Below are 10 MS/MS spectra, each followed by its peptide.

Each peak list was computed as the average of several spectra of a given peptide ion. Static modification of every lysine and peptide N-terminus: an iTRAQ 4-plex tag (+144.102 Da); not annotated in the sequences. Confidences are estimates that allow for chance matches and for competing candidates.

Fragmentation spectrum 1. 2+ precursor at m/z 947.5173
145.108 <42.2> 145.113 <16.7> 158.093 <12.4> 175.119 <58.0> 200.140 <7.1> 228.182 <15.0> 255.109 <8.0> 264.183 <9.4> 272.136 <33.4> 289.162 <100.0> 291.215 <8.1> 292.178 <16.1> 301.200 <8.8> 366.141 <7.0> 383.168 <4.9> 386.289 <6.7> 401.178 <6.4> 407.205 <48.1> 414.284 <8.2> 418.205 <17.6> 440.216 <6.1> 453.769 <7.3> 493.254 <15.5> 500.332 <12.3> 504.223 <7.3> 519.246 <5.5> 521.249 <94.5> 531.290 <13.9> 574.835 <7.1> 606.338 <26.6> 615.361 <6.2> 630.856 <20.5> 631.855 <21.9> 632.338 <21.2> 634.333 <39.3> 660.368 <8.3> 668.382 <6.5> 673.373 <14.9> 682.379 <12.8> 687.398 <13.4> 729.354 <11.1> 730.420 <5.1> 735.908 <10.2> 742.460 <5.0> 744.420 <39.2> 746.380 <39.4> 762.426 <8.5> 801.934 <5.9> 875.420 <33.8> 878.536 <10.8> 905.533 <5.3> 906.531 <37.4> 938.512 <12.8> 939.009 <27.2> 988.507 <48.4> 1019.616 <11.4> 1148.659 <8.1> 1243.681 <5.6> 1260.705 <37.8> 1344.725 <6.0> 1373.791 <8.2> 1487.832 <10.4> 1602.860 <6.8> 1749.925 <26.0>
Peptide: FDNIKLENTIENR
Certainty: 0.99
Mods: only the fixed ones; Theoretical neutral mass: 1893.0200 Da; Bonds covered: 12 of 12
Labelled peaks: 145.108 (intact tag), 158.093 (y1-NH3), 175.119 (y1), 264.183 (a1), 272.136 (y2-NH3), 289.162 (y2), 292.178 (b1), 386.289 (IK internal), 401.178 (y3-NH3), 407.205 (b2), 418.205 (y3), 493.254 (a3), 500.332 (NIK internal), 504.223 (b3-NH3), 521.249 (b3), 531.290 (y4), 574.835 (b7++), 606.338 (a4), 615.361 (DNIK internal), 630.856 (y9++), 631.855 (b8++), 632.338 (y5), 634.333 (b4), 673.373 (b9-H2O++), 682.379 (b9++), 687.398 (y10++), 729.354 (y6-NH3), 735.908 (y11-NH3++), 744.420 (y11++), 746.380 (y6), 801.934 (y12++), 875.420 (y7), 878.536 (a5), 906.531 (b5), 938.512 (precursor-H2O++), 939.009 (precursor-NH3++), 988.507 (y8), 1019.616 (b6), 1148.659 (b7), 1243.681 (y9-NH3), 1260.705 (y9), 1373.791 (y10), 1487.832 (y11), 1602.860 (y12)

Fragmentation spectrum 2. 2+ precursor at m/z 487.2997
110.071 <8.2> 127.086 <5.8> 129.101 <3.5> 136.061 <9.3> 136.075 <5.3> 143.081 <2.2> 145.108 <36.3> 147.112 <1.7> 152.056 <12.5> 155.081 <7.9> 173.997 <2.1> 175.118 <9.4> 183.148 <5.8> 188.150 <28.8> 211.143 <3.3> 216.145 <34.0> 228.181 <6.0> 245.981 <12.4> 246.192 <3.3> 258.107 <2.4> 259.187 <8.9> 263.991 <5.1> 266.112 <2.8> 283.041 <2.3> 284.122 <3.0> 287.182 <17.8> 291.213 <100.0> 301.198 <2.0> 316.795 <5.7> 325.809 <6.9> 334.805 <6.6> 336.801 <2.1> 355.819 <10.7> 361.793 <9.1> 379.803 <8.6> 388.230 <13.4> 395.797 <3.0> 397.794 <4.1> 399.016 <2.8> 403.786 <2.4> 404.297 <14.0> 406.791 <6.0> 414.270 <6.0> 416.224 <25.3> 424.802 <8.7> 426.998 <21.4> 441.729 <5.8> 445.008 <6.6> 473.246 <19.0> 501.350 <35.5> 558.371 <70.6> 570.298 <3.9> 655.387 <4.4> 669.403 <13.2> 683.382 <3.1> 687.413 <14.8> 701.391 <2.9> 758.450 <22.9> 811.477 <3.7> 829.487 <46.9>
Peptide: AAEGPLK
Certainty: 0.99
Mods: only the fixed ones; Theoretical neutral mass: 972.5848 Da; Bonds covered: 6 of 6
Labelled peaks: 127.086 (GP-CO internal), 145.108 (intact tag), 155.081 (GP internal), 183.148 (PL-CO internal), 188.150 (a1), 211.143 (PL internal), 216.145 (b1), 258.107 (AEG internal), 259.187 (a2), 266.112 (EGP-H2O internal), 284.122 (EGP internal), 287.182 (b2), 291.213 (y1), 388.230 (a3), 404.297 (y2), 416.224 (b3), 473.246 (b4), 501.350 (y3), 558.371 (y4), 570.298 (b5), 655.387 (a6), 669.403 (y5-H2O), 683.382 (b6), 687.413 (y5), 758.450 (y6)

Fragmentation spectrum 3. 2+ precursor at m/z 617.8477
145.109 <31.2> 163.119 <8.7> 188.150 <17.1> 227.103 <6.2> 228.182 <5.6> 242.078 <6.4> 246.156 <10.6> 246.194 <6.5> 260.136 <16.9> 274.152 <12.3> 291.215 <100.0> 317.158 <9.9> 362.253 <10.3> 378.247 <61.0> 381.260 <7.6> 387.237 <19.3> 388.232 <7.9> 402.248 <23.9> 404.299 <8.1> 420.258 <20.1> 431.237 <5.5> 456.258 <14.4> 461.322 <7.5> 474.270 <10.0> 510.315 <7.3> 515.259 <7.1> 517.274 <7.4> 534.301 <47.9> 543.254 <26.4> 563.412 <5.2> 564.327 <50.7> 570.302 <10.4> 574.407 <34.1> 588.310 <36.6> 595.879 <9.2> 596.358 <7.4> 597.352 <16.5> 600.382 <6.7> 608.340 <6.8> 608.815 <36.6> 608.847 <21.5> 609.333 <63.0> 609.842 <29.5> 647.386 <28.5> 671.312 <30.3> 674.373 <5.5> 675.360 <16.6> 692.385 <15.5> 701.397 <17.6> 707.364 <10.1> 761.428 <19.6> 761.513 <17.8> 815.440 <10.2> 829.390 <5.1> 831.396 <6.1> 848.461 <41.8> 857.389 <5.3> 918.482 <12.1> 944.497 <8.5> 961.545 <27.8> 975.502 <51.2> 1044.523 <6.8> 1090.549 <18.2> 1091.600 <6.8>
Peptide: ELSNLNEK
Certainty: 0.99
Mods: only the fixed ones; Theoretical neutral mass: 1233.6809 Da; Bonds covered: 7 of 7
Labelled peaks: 145.109 (intact tag), 246.156 (a1), 274.152 (b1), 291.215 (y1), 387.237 (b2), 402.248 (y2-H2O), 420.258 (y2), 456.258 (b3-H2O), 474.270 (b3), 517.274 (y3-NH3), 534.301 (y3), 570.302 (b4-H2O), 588.310 (b4), 608.847 (precursor-H2O++), 609.333 (precursor-NH3++), 609.842 (precursor-NH3++ isotope), 647.386 (y4), 701.397 (b5), 761.428 (y5), 815.440 (b6), 848.461 (y6), 961.545 (y7)

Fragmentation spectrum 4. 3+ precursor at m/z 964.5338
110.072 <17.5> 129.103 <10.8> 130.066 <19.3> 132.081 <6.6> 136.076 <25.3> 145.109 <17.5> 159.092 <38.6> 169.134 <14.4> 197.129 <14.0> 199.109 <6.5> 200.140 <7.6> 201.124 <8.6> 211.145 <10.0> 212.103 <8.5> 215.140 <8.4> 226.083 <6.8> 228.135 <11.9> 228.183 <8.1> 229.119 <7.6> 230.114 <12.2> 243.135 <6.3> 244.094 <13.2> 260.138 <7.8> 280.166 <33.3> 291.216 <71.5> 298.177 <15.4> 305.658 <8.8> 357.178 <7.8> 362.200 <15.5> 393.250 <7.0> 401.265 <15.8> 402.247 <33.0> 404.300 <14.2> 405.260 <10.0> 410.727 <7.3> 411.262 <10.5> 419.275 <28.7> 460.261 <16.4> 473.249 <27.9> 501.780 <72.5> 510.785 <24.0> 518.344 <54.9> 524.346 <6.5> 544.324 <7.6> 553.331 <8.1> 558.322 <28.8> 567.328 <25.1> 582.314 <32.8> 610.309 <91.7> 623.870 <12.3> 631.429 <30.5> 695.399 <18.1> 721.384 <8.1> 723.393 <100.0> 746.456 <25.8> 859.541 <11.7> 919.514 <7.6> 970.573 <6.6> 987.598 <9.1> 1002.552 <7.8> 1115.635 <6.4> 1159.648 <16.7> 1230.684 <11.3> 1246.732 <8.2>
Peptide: DVNHLPVTLLWTQAGDQLDIVQK
Certainty: 0.99
Mods: only the fixed ones; Theoretical neutral mass: 2890.5796 Da; Bonds covered: 18 of 22
Labelled peaks: 110.072 (imm(H)), 145.109 (intact tag), 159.092 (imm(W)), 169.134 (PV-CO internal), 197.129 (PV internal), 200.140 (VQ-CO internal), 201.124 (VT internal), 211.145 (LP internal), 212.103 (TQ-H2O internal), 215.140 (TL internal), 228.135 (VQ internal), 229.119 (LD internal), 230.114 (TQ internal), 244.094 (DQ internal), 260.138 (b1), 280.166 (PVT-H2O internal), 291.216 (y1), 298.177 (PVT internal), 305.658 (b4++), 357.178 (DQL internal), 362.200 (b5++), 401.265 (y2-H2O), 402.247 (y2-NH3), 410.727 (b6++), 411.262 (LPVT internal), 419.275 (y2), 460.261 (b7++), 473.249 (b3), 501.780 (b8-H2O++), 510.785 (b8++), 518.344 (y3), 524.346 (PVTLL internal), 558.322 (b9-H2O++), 567.328 (b9++), 582.314 (a4), 610.309 (b4), 623.870 (b10++), 631.429 (y4), 695.399 (a5), 723.393 (b5), 746.456 (y5), 859.541 (y6), 919.514 (b7), 970.573 (y7-NH3), 987.598 (y7), 1002.552 (b8-H2O), 1115.635 (b9-H2O), 1159.648 (y9), 1230.684 (y10), 1246.732 (b10)

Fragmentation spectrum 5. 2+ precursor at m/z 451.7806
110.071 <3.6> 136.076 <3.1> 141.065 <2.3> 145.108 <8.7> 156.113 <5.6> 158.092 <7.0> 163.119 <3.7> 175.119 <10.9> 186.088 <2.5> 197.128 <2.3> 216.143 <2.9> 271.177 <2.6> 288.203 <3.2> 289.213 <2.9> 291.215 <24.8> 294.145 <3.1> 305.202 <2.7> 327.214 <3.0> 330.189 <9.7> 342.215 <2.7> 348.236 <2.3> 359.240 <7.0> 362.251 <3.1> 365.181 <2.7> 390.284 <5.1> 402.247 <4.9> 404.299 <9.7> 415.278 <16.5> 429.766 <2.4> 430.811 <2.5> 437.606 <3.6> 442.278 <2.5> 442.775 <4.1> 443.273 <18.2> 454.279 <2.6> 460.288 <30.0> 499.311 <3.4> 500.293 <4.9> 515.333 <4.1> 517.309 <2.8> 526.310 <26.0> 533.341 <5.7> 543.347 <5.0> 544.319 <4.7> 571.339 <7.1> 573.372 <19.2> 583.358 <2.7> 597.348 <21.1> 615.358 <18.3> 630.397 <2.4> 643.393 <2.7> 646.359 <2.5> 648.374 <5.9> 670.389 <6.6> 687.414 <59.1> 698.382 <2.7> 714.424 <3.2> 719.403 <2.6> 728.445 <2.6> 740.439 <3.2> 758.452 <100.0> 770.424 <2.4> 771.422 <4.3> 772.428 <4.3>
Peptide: ANITAIR
Certainty: 0.99
Mods: only the fixed ones; Theoretical neutral mass: 901.5467 Da; Bonds covered: 6 of 6
Labelled peaks: 145.108 (intact tag), 158.092 (y1-NH3), 175.119 (y1), 216.143 (b1), 271.177 (y2-NH3), 288.203 (y2), 330.189 (b2), 342.215 (y3-NH3), 359.240 (y3), 415.278 (a3), 442.278 (y4-H2O), 442.775 (precursor-H2O++), 443.273 (b3), 460.288 (y4), 526.310 (b4-H2O), 544.319 (b4), 573.372 (y5), 597.348 (b5-H2O), 615.358 (b5), 670.389 (y6-NH3), 687.414 (y6), 728.445 (b6)

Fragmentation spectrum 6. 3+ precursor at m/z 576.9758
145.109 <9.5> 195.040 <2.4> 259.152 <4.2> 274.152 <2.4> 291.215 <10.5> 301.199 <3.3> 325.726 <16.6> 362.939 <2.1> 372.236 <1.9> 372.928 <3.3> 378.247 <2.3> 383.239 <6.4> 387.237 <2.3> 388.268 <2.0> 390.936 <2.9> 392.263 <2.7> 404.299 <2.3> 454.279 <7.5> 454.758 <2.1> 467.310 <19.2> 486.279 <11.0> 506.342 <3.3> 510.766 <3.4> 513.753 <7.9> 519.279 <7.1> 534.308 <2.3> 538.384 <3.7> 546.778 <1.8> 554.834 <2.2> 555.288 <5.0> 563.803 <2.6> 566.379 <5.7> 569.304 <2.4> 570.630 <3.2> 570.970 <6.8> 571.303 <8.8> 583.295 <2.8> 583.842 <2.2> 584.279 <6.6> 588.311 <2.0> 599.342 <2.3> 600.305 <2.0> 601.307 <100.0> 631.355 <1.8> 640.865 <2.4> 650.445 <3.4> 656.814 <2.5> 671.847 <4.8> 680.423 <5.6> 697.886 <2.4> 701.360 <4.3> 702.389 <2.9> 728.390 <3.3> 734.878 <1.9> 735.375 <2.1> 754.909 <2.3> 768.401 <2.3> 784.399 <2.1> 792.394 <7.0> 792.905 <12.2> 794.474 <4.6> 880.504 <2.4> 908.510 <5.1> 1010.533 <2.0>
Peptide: EISNNFDDSKK
Certainty: 0.98
Mods: only the fixed ones; Theoretical neutral mass: 1727.9055 Da; Bonds covered: 7 of 10
Labelled peaks: 145.109 (intact tag), 274.152 (b1), 291.215 (y1), 325.726 (y3++), 383.239 (y4++), 387.237 (b2), 570.970 (precursor-H2O+++), 571.303 (y7++), 588.311 (b4), 650.445 (y3), 671.847 (y9++), 728.390 (y10++), 880.504 (y5), 1010.533 (y6-NH3)

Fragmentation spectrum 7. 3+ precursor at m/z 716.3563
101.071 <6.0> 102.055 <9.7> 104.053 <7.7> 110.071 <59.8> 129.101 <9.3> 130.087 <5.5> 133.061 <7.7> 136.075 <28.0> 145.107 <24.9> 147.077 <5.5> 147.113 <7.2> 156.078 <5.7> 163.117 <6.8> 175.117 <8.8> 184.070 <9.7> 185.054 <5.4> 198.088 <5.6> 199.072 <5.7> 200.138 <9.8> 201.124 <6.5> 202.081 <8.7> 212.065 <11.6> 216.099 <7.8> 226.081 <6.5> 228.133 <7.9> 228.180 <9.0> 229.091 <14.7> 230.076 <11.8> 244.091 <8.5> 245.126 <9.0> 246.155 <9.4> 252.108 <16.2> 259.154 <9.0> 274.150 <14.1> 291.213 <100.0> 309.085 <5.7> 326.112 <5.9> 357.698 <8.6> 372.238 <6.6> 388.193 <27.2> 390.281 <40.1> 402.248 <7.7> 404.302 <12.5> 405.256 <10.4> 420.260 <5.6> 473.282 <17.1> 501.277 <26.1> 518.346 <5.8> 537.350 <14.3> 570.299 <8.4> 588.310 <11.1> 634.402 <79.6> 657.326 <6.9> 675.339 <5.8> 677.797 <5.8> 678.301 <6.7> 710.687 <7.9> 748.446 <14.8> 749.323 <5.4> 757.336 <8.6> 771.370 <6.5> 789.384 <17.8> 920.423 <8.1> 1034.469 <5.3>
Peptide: ENISSNMNNNHNPFVK
Certainty: 0.99
Mods: only the fixed ones; Theoretical neutral mass: 2146.0469 Da; Bonds covered: 13 of 15
Labelled peaks: 102.055 (imm(E)), 104.053 (imm(M)), 110.071 (imm(H)), 145.107 (intact tag), 184.070 (SN-H2O internal), 200.138 (NI-CO internal), 201.124 (IS internal), 202.081 (SN internal), 228.133 (NI internal), 229.091 (NN internal), 245.126 (PF internal), 246.155 (a1), 252.108 (NH internal), 274.150 (b1), 291.213 (y1), 388.193 (b2), 390.281 (y2), 473.282 (a3), 501.277 (b3), 537.350 (y3), 570.299 (b4-H2O), 588.310 (b4), 634.402 (y4), 657.326 (b5-H2O), 675.339 (b5), 748.446 (y5), 757.336 (b12++), 771.370 (b6-H2O), 789.384 (b6), 920.423 (b7), 1034.469 (b8)

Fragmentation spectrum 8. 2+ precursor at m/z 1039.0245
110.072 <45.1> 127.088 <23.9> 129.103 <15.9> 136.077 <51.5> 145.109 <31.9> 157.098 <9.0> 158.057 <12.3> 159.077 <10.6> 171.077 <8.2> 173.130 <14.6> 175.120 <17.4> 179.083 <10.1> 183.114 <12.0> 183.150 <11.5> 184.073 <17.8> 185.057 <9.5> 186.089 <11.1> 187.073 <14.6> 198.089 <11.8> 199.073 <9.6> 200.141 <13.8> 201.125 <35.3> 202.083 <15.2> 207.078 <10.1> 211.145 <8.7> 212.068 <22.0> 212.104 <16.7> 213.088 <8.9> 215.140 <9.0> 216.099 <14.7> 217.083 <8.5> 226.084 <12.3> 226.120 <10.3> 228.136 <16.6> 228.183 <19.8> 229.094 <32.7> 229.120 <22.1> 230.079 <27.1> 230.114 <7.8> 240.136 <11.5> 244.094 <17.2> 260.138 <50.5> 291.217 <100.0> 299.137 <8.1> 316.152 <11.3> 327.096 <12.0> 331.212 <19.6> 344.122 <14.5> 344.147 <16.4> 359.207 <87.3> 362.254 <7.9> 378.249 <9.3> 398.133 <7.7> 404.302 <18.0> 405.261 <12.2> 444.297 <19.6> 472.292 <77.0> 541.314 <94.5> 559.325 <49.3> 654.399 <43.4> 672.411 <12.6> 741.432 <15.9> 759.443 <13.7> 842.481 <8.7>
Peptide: DVISISTQSIDIDANNDL
Certainty: 0.90
Mods: only the fixed ones; Theoretical neutral mass: 2076.0344 Da; Bonds covered: 6 of 17
Labelled peaks: 145.109 (intact tag), 229.120 (y2-H2O), 260.138 (b1), 316.152 (SID internal), 331.212 (a2), 344.122 (NND internal), 344.147 (y3-NH3), 359.207 (b2), 444.297 (a3), 472.292 (b3), 541.314 (b4-H2O), 559.325 (b4), 654.399 (b5-H2O), 672.411 (b5), 741.432 (b6-H2O), 759.443 (b6), 842.481 (b7-H2O)

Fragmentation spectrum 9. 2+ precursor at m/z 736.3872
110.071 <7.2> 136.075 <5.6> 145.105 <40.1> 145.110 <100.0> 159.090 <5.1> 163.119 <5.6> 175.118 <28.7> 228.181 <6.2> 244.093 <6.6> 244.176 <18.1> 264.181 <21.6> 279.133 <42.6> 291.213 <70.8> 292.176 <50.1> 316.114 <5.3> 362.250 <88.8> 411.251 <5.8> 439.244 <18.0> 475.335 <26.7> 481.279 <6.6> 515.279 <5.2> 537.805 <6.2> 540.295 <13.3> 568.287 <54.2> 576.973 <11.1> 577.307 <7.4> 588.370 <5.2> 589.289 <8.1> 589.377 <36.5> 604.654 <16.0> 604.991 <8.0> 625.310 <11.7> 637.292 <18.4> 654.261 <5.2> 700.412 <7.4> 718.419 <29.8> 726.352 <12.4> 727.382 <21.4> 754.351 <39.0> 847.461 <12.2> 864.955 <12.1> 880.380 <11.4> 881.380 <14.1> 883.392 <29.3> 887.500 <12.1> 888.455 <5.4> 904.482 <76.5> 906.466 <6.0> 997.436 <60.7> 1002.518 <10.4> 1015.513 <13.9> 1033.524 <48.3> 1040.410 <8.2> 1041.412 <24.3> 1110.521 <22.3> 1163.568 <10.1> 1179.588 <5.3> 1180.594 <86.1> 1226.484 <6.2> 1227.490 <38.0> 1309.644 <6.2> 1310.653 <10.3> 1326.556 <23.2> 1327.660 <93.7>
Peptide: FFEGEENIAK
Certainty: 0.99
Mods: only the fixed ones; Theoretical neutral mass: 1470.7598 Da; Bonds covered: 9 of 9
Labelled peaks: 145.110 (intact tag), 244.093 (EN internal), 264.181 (a1), 291.213 (y1), 292.176 (b1), 316.114 (EGE internal), 362.250 (y2), 411.251 (a2), 439.244 (b2), 475.335 (y3), 540.295 (a3), 568.287 (b3), 589.377 (y4), 625.310 (b4), 700.412 (y5-H2O), 718.419 (y5), 726.352 (a5), 727.382 (precursor-H2O++), 754.351 (b5), 847.461 (y6), 883.392 (b6), 904.482 (y7), 997.436 (b7), 1015.513 (y8-H2O), 1033.524 (y8), 1110.521 (b8), 1180.594 (y9)

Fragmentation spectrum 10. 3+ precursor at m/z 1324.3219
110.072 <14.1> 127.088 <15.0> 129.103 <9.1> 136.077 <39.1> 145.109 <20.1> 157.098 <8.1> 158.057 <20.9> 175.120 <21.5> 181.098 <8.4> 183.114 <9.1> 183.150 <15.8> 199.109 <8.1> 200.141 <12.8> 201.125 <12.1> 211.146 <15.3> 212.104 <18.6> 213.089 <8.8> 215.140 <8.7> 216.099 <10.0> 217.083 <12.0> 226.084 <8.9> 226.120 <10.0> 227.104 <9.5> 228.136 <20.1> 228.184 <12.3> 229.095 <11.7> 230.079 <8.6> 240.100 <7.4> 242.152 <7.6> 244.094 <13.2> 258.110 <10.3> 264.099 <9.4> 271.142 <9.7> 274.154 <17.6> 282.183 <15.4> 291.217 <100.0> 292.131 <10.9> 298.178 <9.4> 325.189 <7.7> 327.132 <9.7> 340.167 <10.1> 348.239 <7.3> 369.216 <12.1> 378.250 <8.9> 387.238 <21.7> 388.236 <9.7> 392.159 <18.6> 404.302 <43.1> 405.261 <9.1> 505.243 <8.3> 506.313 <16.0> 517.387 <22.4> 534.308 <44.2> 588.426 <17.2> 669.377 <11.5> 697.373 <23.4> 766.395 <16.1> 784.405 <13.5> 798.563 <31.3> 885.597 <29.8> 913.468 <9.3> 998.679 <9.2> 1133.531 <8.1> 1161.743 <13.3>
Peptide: ELFYSFSDGNGM[Oxidation]NNETLADTSEQVYISPLALLK
Certainty: 0.90
Mods: oxidation on M12; Theoretical neutral mass: 3969.9438 Da; Bonds covered: 14 of 32
Labelled peaks: 136.077 (imm(Y)), 145.109 (intact tag), 183.114 (IS-H2O internal), 183.150 (PL-CO internal), 200.141 (QV-CO internal), 201.125 (IS internal), 211.146 (PL internal), 215.140 (TL internal), 216.099 (NE-CO internal), 217.083 (DT internal), 226.084 (NE-H2O internal), 228.136 (QV internal), 229.095 (NN internal), 240.100 (EQ-H2O internal), 244.094 (NE internal), 258.110 (EQ internal), 274.154 (b1), 282.183 (PLA internal), 291.217 (y1), 298.178 (ISP internal), 369.216 (SPLA internal), 387.238 (b2), 388.236 (b2 isotope), 404.302 (y2), 506.313 (a3), 517.387 (y3), 534.308 (b3), 588.426 (y4), 669.377 (a4), 697.373 (b4), 766.395 (b5-H2O), 784.405 (b5), 798.563 (y6), 885.597 (y7), 913.468 (b6-H2O), 998.679 (y8), 1133.531 (b8), 1161.743 (y9)

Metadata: Species sampled: Plasmodium falciparum. Fragmentation: HCD.